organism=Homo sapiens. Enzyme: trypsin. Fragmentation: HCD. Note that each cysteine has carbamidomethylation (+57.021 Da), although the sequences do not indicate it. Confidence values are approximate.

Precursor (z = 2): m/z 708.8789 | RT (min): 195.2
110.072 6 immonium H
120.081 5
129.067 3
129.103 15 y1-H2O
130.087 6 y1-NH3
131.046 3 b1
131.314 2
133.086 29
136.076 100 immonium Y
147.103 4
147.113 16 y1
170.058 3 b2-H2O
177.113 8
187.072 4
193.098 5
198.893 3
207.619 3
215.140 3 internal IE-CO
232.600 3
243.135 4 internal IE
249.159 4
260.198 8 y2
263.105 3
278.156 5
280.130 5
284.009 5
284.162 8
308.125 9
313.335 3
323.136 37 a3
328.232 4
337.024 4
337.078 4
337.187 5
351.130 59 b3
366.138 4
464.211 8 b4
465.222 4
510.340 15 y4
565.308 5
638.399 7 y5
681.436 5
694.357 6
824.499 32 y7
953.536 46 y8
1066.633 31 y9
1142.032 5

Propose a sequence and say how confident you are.
[Carbamyl]-SGYIESVQHILK
Estimated confidence: very strong
Not ruled out: n/a

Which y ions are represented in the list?
y1, y2, y4, y5, y7, y8 and y9.

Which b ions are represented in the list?
b1, b3 and b4.